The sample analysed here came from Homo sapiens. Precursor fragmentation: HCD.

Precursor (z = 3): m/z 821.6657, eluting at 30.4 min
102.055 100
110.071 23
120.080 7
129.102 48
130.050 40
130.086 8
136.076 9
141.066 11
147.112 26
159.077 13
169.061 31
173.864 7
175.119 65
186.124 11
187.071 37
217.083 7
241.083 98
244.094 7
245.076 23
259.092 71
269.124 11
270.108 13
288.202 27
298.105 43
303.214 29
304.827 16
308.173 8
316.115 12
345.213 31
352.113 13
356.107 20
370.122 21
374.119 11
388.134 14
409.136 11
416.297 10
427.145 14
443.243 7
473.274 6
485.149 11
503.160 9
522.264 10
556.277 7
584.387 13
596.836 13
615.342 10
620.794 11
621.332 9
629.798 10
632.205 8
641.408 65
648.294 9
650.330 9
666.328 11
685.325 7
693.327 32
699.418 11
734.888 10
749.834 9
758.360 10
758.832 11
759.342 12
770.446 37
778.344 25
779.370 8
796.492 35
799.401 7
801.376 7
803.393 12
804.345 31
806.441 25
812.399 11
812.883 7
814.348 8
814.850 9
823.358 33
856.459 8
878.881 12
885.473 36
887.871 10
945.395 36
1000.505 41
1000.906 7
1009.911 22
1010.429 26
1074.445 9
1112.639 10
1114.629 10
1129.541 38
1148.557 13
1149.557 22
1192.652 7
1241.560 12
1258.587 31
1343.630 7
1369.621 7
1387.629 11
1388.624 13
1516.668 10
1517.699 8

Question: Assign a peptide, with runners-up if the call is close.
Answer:
1. EGEEEDEEEEEEDDEGPALKR | almost certain

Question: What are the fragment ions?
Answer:
102.055 → a1+
159.077 → a2+
169.061 → b2-H2O+
175.119 → y1+
187.071 → b2+
217.083 → internal ED-CO
241.083 → internal EE-H2O
245.076 → internal ED
259.092 → internal EE
298.105 → b3-H2O+
303.214 → y2+
316.115 → b3+
356.107 → internal EED-H2O
370.122 → internal EEE-H2O
374.119 → internal EED
388.134 → internal EEE
416.297 → y3+
427.145 → b4-H2O+
443.243 → y8++
503.160 → internal EEED
556.277 → y10-H2O++
584.387 → y5+
620.794 → y11-H2O++
629.798 → y11++
641.408 → y6+
749.834 → y13-H2O++
758.832 → y13++
770.446 → y7+
814.348 → y14-H2O++
814.850 → y14-NH3++
823.358 → y14++
878.881 → y15-H2O++
885.473 → y8+
887.871 → y15++
945.395 → y16++
1000.505 → y9+
1000.906 → y17-H2O++
1009.911 → y17++
1074.445 → y18++
1129.541 → y10+
1241.560 → y11-NH3+
1258.587 → y11+
1369.621 → y12-H2O+
1387.629 → y12+
1388.624 → y12+ iso1
1516.668 → y13+